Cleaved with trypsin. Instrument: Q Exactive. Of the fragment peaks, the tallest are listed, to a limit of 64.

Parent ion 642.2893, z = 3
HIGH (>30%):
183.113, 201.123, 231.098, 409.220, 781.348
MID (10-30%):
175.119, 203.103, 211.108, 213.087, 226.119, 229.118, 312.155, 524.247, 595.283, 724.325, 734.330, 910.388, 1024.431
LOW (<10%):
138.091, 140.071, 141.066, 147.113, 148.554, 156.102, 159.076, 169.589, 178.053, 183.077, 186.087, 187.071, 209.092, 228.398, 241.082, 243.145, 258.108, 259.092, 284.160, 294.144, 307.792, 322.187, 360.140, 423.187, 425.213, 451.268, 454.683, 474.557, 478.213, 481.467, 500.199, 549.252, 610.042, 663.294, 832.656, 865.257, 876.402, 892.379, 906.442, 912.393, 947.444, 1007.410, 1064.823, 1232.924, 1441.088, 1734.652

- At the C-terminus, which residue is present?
  R = arginine.

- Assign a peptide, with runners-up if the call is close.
  1. EVTEEANKNEGEADSFR (0.99)

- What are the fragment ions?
  int(EG-CO) = 159.076, y(1) = 175.119, int(AN) = 186.087, int(EG) = 187.071, a(2) = 201.123, int(TE-CO) = 203.103, b(2)-H2O = 211.108, int(TE-H2O) = 213.087, b(2) = 229.118, int(TE) = 231.098, int(EE-H2O) = 241.082, int(NK) = 243.145, int(GEA) = 258.108, int(EE) = 259.092, b(3)-H2O = 312.155, y(2) = 322.187, int(TEE) = 360.140, y(3) = 409.220, y(4) = 524.247, y(5) = 595.283, y(6) = 724.325, y(7) = 781.348, y(8)-H2O = 892.379, y(8) = 910.388, y(9)-NH3 = 1007.410, y(9) = 1024.431

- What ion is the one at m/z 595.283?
  m/z 595.283 represents y(5), namely the last 5 residues (ADSFR), charge 1+.

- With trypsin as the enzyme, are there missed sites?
  Missed cleavages: 1; C-terminal to K8.